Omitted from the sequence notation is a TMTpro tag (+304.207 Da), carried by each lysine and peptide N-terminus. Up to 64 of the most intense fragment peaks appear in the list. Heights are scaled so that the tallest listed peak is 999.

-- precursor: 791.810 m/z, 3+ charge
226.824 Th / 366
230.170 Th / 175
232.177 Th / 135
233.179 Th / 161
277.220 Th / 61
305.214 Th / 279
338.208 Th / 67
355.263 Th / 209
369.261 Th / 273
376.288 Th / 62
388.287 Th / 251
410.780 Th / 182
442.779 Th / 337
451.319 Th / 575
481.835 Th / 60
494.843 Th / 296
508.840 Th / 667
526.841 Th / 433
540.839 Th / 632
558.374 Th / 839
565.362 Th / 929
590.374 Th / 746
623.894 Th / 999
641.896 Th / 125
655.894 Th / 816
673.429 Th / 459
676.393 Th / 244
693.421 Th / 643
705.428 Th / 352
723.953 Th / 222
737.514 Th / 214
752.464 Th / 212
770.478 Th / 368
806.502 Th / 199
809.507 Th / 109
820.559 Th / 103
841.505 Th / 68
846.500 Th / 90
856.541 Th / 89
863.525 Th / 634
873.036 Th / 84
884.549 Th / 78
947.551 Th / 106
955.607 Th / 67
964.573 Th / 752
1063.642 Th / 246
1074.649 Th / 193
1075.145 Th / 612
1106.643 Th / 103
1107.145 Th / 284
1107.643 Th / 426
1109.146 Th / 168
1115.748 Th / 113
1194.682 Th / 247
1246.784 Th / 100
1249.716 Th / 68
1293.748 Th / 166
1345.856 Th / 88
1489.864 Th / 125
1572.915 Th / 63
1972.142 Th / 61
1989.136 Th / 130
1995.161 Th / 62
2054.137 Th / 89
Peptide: KM[Oxidation]PVVMVTGLQNK
Posterior probability: 99%
Next best: -
Chemical formula: C87[13C]21H188N20[15N]6O27S2
Calculated mass: 2372.4105 Da
Share of listed intensity explained: 52%
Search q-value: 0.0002
From protein: Penicillin-binding protein activator LpoB (Bd0220, Q6MR79)
Location: 92-104
Organism: Bdellovibrio bacteriovorus
Fragment assignments:
m/z 451.319: y1+ +K
m/z 565.362: y2+ +N
m/z 693.421: y3+ +Q
m/z 806.502: y4+ +L
m/z 863.525: y5+ +G
m/z 964.573: y6+ +T
m/z 1063.642: y7+ +V
m/z 1194.682: y8+ +M
m/z 1293.748: y9+ +V
m/z 1489.864: y11+ +PV
m/z 737.514: b1+ +K
m/z 369.261: b1++
m/z 884.549: b2+ +M[Oxidation]
m/z 442.779: b2++
m/z 540.839: b4++ +PV
m/z 590.374: b5++ +V
m/z 655.894: b6++ +M
m/z 705.428: b7++ +V
m/z 676.393: y3-NH3+
m/z 846.500: y5-NH3+
m/z 947.551: y6-NH3+
m/z 1572.915: y12-CH4SO+
m/z 1115.748: b5-CH4SO+
m/z 1246.784: b6-CH4SO+
m/z 1345.856: b7-CH4SO+
m/z 770.478: prec-CH4SO+++
m/z 305.214: cleaved tag

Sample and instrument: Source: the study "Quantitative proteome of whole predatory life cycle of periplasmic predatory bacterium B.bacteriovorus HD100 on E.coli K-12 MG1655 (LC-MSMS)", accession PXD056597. The sample under study is from Bdellovibrio bacteriovorus HD100. Experimental condition: strain: HD100 and K-12 MG1655; material: cell pellet; genotype: wild type; medium: Ca/HEPES buffer. The proteins underwent trypsin digestion. Spectra from Orbitrap Fusion Lumos.